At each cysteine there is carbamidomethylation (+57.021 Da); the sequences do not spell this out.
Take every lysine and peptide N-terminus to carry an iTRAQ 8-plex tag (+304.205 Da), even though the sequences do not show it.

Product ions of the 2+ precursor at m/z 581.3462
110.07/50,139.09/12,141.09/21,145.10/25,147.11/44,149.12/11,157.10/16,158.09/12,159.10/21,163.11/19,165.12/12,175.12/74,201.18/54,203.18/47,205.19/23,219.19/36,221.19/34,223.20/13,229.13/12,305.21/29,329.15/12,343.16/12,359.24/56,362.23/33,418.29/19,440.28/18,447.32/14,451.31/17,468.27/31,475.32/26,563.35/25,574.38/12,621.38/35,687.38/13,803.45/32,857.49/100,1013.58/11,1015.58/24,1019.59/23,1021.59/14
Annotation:
175.12	y1
359.24	y3
687.38	y6
362.23	b1
475.32	b2
574.38	b3
803.45	b5
158.09	y1-17
229.13	y2-17
447.32	a2
329.15	VND internal
343.16	NDL internal
What it could be: {"GLVNDLAR": 0.98}
Intensity explained: 28%
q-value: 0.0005
From protein: HECT-type E3 ubiquitin transferase (HUWE1, A0A452FFI7)
Residues: 2190-2197
Organism: Capra hircus

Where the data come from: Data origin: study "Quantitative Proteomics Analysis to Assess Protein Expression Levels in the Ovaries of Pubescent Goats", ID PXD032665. Sample species: Capra hircus. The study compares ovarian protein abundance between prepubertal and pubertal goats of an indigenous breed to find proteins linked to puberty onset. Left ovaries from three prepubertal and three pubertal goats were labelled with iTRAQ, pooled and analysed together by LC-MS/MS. Sample conditions: strain: Anhui white goat; material: ovary; itraq mix: prepubertal and pubertal ovaries. Peptides were generated by digestion with trypsin. Instrument | Q Exactive HF.